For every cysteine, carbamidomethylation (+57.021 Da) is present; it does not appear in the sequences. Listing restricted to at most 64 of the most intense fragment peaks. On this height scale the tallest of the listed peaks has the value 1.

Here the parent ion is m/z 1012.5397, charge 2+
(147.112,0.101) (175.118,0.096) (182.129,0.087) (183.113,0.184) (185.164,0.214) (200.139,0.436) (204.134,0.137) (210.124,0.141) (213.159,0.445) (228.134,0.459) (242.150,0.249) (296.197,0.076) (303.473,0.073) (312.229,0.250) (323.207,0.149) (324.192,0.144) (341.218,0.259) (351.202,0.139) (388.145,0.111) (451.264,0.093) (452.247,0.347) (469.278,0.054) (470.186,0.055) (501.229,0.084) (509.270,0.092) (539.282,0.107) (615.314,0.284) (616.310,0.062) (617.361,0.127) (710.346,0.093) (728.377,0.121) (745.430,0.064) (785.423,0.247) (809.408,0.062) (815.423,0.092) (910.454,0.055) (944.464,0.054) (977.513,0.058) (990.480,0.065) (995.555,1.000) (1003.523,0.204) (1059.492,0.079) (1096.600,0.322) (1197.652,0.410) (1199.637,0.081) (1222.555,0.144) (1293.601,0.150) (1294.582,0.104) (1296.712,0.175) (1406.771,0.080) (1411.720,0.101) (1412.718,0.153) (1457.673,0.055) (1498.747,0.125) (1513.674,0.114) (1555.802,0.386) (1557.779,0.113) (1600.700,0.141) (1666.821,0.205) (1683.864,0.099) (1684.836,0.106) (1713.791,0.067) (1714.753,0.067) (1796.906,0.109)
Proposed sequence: QVIQGSDVTTPLGLYTFGK
Conf.: 99%
Mods: none
Monoisotopic mass: 2023.0626 Da
Precursor error: +1.1 ppm
Share of listed intensity explained: 67%
Bonds covered: 13 of 18
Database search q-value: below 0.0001
From protein: Transporter involved in surfactin self-resistance (BATR1942_00890, A0ABM5LTE9)
Location: 204-222
Taxon: Bacillus atrophaeus
Stretches of unproven order: Q1-V2, G5-D7, P11-L12, G13-L14
Matched peaks:
  147.11 y1 +K
  204.13 y2 +G
  351.20 y3 +F
  452.25 y4 +T
  615.31 y5 +Y
  785.42 y7 +GL
  995.56 y9 +PL
  1096.60 y10 +T
  1197.65 y11 +T
  1296.71 y12 +V
  1555.80 y15 +GSD
  1683.86 y16 +Q
  228.13 b2 +QV
  341.22 b3 +I
  469.28 b4 +Q
  1666.82 y16-NH3
  210.12 b2-H2O
  323.21 b3-H2O
  324.19 b3-NH3
  451.26 b4-H2O
  509.27 b5-NH3
  710.35 b7-H2O
  809.41 b8-H2O
  910.45 b9-H2O
  200.14 a2
  1003.52 precursor-H2O++
  185.16 int. VI-CO
  213.16 int. VI
  242.15 int. IQ
  388.15 int. QGSD

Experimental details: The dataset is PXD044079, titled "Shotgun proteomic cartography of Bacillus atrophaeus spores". This one is from Bacillus atrophaeus ATCC 9372. Sample details: strain: ATCC 9372; material: spores; extract: SDS-PAGE single band, trypsin digest. Enzyme: trypsin. The measurements were made on Q Exactive HF.